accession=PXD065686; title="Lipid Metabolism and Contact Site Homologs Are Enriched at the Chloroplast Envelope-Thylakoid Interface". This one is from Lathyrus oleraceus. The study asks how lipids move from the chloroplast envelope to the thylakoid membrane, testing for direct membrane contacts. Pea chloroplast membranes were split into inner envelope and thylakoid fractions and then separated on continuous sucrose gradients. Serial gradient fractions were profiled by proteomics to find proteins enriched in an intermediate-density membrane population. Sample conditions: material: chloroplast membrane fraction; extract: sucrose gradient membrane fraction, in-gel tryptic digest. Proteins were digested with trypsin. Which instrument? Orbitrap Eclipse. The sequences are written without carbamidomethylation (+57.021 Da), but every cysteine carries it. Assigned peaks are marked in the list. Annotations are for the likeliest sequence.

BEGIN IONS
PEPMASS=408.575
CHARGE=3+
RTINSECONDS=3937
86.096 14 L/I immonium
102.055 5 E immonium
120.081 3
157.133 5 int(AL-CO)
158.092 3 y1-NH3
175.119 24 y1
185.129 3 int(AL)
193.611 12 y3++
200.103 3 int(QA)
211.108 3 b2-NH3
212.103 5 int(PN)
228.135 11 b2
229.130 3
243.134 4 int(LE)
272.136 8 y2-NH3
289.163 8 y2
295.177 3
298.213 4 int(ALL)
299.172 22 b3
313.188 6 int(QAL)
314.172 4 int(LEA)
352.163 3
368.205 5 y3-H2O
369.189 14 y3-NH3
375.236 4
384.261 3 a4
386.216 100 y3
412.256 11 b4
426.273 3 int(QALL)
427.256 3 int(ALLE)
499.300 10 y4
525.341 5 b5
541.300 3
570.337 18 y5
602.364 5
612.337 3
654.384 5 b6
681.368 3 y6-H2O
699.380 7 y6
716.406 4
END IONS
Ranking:
1) VQALLEALPNR	99%
Modifications: none; Elemental formula: C54H94N16O16; Calculated mass: 1222.7034 Da; Share of listed intensity explained: 92%; Bonds covered: 9 of 10; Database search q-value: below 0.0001